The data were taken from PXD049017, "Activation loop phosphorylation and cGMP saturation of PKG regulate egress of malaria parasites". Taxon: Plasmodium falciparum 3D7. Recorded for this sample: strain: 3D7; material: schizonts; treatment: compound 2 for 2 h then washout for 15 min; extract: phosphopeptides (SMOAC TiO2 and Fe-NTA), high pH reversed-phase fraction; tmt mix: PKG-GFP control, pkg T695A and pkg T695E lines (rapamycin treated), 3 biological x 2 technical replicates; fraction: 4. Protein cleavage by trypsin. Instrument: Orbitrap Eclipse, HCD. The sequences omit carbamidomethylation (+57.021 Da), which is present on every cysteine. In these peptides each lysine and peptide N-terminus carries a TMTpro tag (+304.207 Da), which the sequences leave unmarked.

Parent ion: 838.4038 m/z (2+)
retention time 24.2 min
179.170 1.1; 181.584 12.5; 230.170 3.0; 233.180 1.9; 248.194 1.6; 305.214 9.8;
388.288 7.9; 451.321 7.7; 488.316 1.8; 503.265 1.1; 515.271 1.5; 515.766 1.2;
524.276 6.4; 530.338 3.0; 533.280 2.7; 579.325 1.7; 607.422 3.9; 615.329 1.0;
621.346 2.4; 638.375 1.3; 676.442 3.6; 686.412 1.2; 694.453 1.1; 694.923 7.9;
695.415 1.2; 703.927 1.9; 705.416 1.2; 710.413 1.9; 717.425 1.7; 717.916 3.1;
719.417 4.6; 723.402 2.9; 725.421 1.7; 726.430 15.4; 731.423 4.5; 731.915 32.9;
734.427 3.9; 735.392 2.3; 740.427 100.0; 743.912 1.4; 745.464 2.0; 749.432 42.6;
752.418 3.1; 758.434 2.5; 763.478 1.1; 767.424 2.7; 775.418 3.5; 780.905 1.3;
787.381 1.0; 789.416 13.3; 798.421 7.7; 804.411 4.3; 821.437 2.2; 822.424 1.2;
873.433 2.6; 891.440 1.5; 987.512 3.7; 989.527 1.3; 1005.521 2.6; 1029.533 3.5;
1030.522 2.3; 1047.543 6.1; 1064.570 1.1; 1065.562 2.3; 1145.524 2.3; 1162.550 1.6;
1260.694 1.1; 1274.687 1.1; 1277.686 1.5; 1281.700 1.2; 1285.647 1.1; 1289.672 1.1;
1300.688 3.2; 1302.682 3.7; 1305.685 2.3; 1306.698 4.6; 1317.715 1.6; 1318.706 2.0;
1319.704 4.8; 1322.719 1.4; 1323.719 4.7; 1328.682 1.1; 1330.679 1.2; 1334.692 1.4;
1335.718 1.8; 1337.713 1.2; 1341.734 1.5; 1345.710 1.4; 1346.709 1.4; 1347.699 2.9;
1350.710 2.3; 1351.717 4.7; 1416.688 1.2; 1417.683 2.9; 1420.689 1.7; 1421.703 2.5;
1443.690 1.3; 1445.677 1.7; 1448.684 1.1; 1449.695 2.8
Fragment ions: 451.321 y1+, 607.422 y2+, 621.346 b2+, 735.392 b3+, 676.442 y3-H3PO4+, 804.411 b4-H3PO4+, 789.416 precursor-H3PO4++, 305.214 cleaved tag
Interpretation: CRNS[+79.9663]S[+79.9663]RK - 0.90
Mods: phosphorylation on S4 and phosphorylation on S5 | Chemical formula: C49[13C]14H114N18[15N]4O24P2S | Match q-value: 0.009 | From protein: Pv-fam-g protein (PF3D7_1455300, Q8IKS5) | Position in protein: 4-10 | Species: Plasmodium falciparum | Observed mass: 1674.793 Da